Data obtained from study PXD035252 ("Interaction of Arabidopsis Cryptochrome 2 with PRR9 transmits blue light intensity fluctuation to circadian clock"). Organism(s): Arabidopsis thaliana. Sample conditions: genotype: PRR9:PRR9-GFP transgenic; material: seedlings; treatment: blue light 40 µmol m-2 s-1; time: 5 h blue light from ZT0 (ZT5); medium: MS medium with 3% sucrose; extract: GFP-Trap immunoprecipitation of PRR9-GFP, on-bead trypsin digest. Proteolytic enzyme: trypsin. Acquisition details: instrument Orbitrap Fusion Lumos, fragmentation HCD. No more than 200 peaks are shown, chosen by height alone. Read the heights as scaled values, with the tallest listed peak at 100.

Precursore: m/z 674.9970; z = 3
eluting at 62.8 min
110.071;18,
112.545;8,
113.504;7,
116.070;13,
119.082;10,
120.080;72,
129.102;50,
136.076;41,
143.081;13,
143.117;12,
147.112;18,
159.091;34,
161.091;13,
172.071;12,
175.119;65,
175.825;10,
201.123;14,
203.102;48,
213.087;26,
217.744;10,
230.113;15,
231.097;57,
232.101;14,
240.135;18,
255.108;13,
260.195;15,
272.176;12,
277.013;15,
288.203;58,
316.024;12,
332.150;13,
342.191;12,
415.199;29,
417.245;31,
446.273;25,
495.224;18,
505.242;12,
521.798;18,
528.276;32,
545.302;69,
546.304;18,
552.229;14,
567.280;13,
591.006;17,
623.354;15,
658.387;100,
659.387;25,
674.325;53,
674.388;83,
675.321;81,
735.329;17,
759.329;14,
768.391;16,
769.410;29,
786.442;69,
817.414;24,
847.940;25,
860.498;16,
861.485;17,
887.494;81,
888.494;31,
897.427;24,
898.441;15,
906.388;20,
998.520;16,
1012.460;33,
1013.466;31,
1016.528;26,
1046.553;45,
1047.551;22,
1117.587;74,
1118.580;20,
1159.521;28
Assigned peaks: y1 +R = 175.12 | y2 +L = 288.20 | y3 +E = 417.25 | y4 +Q = 545.30 | y5 +L = 658.39 | y6 +Q = 786.44 | y7 +T = 887.49 | y8 +E = 1016.53 | y9 +T = 1117.59 | b2 +NG = 172.07 | b8 = 759.33 | b9 +F = 906.39 | y4-NH3 = 528.28 | y6-NH3 = 769.41 | y8-H2O = 998.52 | b3-H2O = 255.11 | b10-H2O++ = 495.22 | int TE-CO = 203.10 | int TE-H2O = 213.09 | int TQ = 230.11 | int TE = 231.10 | imm F = 120.08 | int TE isotope = 232.10 | y4 isotope = 546.30 | y5 isotope = 659.39 | y7 isotope = 888.49
Ranked matches: {"NGTEKDGGFTETQLQELR": "99%"}
Molecular formula: C84H135N25O33; Precursor mass error: +1.9 ppm; Bond coverage: 11 of 17; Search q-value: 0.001